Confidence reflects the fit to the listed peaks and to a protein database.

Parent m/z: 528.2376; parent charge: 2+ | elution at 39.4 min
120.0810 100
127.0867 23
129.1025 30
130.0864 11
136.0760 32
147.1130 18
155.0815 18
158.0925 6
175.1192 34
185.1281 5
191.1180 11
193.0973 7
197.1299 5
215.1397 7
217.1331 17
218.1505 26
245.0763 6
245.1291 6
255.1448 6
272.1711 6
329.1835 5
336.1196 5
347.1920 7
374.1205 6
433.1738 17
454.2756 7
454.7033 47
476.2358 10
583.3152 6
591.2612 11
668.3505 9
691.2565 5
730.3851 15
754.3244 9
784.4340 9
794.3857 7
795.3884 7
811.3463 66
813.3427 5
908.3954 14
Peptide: FPGYDEEAK, 0.99
Chemical formula: C48H66N10O17 | Theoretical neutral mass: 1054.4607 Da | Precursor mass error: -0.1 ppm | Intensity explained: 76% | Cleavages seen: 8 of 8 | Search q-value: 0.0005 | From protein: Ribosomal protein L5 (PTSG_07253, F2UEH8) | Protein positions: 207-215 | Precursor neutral mass: 1054.461 Da
Fragment matches: 120.0810 is imm(F), 127.0867 is internal PG-28, 129.1025 is y1-18, 130.0864 is y1-17, 136.0760 is imm(Y), 147.1130 is y1, 155.0815 is internal PG, 217.1331 is a2, 218.1505 is y2, 245.0763 is internal DE, 245.1291 is b2, 329.1835 is y3-18, 336.1196 is internal GYD, 347.1920 is y3, 374.1205 is internal DEE, 433.1738 is internal PGYD, 454.7033 is y8(2+), 476.2358 is y4, 591.2612 is y5, 691.2565 is internal PGYDEE, 754.3244 is y6, 811.3463 is y7, 908.3954 is y8

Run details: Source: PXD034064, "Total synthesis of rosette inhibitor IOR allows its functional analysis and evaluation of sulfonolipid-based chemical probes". Protease: trypsin.